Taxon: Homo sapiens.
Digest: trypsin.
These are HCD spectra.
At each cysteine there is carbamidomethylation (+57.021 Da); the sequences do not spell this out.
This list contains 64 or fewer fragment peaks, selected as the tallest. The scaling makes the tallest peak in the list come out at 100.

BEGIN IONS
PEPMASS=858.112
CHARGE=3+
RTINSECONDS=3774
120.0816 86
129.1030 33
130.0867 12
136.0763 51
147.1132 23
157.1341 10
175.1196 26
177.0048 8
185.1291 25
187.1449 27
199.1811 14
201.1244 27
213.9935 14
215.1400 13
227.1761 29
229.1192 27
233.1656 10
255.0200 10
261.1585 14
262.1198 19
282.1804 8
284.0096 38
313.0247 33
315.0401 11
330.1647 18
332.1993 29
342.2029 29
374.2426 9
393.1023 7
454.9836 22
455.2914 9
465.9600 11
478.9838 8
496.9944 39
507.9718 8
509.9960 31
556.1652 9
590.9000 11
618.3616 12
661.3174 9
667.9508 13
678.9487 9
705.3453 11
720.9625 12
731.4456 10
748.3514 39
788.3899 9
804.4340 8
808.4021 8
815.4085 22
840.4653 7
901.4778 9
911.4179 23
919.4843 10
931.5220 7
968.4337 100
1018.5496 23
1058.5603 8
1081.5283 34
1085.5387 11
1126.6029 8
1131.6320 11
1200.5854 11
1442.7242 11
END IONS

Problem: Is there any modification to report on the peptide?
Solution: None to report.

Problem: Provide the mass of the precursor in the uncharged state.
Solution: That works out to 2571.314 Da: (m/z − 1.00728) × 3.

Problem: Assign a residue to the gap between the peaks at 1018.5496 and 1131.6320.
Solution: The spacing of 113.0824 matches leucine or isoleucine (L/I), whose residue mass is 113.0841.

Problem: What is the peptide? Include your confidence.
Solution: TLDVDYVLVIFGGVIGYSGDDINK
Confidence in the match: firm

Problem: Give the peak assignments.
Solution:
* 147.1132 = y_1 +K
* 261.1585 = y_2 +N
* 374.2426 = y_3 +I
* 661.3174 = y_6 +GDD
* 748.3514 = y_7 +S
* 911.4179 = y_8 +Y
* 968.4337 = y_9 +G
* 1081.5283 = y_10 +I
* 215.1400 = b_2 +TL
* 330.1647 = b_3 +D
* 919.4843 = b_8
* 1018.5496 = b_9 +V
* 1131.6320 = b_10 +I
* 129.1030 = y_1-H2O
* 130.0867 = y_1-NH3
* 788.3899 = b_7-H2O
* 901.4778 = b_8-H2O
* 187.1449 = a_2
* 201.1244 = internal-LD-CO
* 229.1192 = internal-LD
* 262.1198 = internal-FGG
* 120.0816 = imm F
* 136.0763 = imm Y

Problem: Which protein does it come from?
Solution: Dolichyl-diphosphooligosaccharide--protein glycosyltransferase subunit STT3B (STT3B, Q8TCJ2), residues 651 to 674.

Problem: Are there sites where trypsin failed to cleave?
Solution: There are none.